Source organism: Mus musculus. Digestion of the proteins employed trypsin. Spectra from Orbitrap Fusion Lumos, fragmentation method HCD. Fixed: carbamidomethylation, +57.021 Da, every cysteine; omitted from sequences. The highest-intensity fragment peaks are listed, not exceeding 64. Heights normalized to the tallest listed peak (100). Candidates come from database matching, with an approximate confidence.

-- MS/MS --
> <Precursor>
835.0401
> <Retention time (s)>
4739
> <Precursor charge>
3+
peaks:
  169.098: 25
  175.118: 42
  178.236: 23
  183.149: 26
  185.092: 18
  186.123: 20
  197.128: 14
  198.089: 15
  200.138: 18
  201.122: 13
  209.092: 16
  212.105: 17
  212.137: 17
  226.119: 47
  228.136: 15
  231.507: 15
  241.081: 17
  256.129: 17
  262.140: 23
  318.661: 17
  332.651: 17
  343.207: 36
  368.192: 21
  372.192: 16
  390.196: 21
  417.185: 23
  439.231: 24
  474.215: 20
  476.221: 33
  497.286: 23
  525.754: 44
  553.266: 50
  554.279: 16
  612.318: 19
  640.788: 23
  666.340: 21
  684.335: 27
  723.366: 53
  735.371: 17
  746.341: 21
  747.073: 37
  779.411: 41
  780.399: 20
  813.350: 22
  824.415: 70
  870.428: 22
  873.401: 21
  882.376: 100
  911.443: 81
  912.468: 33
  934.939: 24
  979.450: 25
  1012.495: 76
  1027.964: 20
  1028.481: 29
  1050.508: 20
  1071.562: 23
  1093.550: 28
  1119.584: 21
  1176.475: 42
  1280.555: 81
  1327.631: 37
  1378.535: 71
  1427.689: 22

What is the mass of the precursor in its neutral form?
Subtract 1.00728 from the m/z and multiply the result by 3: 2502.098 Da.

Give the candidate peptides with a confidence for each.
#1 [-17.0265]-QGFPDRES[+79.9663]PVSDLTSTGLYQDK - near certain, 99%

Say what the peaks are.
ion	m/z
y2	262.140
y3	390.196
y4	553.266
y5	666.340
y6	723.366
y7	824.415
y8	911.443
y9	1012.495
y12	1327.631
b7	813.350
b10	1176.475
b12	1378.535
y3-H2O	372.192
y10-H2O²⁺	554.279
y17-H2O²⁺	979.450
b8-H3PO4	882.376
b12-H3PO4	1280.555
b12-H3PO4²⁺	640.788
int. PV	197.128

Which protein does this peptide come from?
Microtubule-associated protein 1B (Map1b, P14873), residues 1431 to 1452.

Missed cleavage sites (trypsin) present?
1, namely after R6.

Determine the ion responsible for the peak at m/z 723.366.
That peak, m/z 723.366, is y6: the last 6 residues (GLYQDK), charge 1+.

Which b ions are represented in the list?
b7, b10 and b12.